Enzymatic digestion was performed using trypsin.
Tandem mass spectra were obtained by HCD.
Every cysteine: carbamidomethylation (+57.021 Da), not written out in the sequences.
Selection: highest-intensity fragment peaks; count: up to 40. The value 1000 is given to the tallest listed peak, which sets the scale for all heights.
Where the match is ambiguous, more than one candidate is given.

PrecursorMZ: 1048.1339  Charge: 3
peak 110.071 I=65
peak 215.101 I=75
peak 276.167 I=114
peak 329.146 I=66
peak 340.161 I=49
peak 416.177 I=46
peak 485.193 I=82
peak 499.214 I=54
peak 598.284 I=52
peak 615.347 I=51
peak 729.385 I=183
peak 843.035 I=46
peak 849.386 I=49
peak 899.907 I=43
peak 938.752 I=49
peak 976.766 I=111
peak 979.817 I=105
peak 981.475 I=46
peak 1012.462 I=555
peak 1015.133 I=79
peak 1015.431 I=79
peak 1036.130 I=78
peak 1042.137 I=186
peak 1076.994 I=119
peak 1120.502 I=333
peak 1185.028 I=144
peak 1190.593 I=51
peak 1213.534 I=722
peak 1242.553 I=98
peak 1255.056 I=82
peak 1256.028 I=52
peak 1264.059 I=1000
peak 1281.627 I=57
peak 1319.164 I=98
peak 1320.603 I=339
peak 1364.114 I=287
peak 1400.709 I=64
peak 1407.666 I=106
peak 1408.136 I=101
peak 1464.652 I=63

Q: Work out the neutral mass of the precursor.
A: 3141.380 Da. Working: subtract the proton mass 1.00728 from the m/z, then multiply by 3.

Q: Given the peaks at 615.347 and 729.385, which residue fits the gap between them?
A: Gap: 114.038 | Match: asparagine (N) | Residue mass: 114.043

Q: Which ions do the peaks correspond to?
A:
  276.167 y2
  615.347 y5
  729.385 y6
  981.475 y8
  1242.553 y10
  849.386 y14++
  899.907 y15++
  1012.462 y17++
  1076.994 y18++
  1120.502 y19++
  1185.028 y20++
  1213.534 y21++
  1264.059 y22++
  1320.603 y23++
  1364.114 y24++
  938.752 y25+++
  1464.652 y26++
  976.766 y26+++
  215.101 b2
  329.146 b3
  416.177 b4
  1255.056 y22-H2O++
  598.284 b6-H2O
  1256.028 b23-NH3++
  1042.137 precursor-H2O+++
  110.071 imm H

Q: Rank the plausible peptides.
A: VDNSSLTGESEPQTRSPDCTHDNPLETR - 99%